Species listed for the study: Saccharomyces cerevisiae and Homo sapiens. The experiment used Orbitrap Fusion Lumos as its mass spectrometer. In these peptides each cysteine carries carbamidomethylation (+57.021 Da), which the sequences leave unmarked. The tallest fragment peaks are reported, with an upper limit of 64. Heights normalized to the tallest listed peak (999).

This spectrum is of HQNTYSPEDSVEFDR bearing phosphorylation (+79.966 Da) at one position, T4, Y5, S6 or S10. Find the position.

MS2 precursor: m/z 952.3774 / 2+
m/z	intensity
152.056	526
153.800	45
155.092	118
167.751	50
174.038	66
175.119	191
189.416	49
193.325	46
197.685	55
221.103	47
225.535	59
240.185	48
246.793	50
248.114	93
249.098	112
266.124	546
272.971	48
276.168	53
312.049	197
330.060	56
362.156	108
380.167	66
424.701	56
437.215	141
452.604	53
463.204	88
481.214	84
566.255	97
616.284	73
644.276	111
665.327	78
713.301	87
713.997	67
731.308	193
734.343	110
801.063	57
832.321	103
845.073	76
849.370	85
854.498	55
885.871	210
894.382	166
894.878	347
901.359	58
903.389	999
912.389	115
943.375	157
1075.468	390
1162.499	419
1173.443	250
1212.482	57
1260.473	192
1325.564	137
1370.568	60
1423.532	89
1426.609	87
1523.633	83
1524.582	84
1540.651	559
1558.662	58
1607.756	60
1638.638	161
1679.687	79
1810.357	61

A modification at S10 accounts for b6 at 731.308, y6 at 832.321 and y9 at 1173.443, whereas one at S6 does not. On the basis of b6 at 731.308, y9 at 1173.443 and y10 at 1260.473, the site that fits is S10, not Y5. S10 accounts for b6 at 731.308, y9 at 1173.443 and y10 at 1260.473, which T4 cannot do. Site = S10; peptide = HQNTYSPEDS(ph)VEFDR.

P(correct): 99%
Identified fragments: 175.119 [y1], 248.114 [b2-H2O], 249.098 [b2-NH3], 266.124 [b2], 362.156 [b3-H2O], 380.167 [b3], 437.215 [y3], 463.204 [b4-H2O], 481.214 [b4], 566.255 [y4], 616.284 [a5], 644.276 [b5], 665.327 [y5], 713.301 [b6-H2O], 731.308 [b6], 734.343 [y6-H3PO4], 832.321 [y6], 849.370 [y7-H3PO4], 903.389 [p-H3PO4++], 943.375 [p-H2O++], 1075.468 [y9-H3PO4], 1162.499 [y10-H3PO4], 1173.443 [y9], 1260.473 [y10], 1325.564 [y11-H3PO4], 1423.532 [y11], 1426.609 [y12-H3PO4], 1524.582 [y12], 1540.651 [y13-H3PO4], 1638.638 [y13]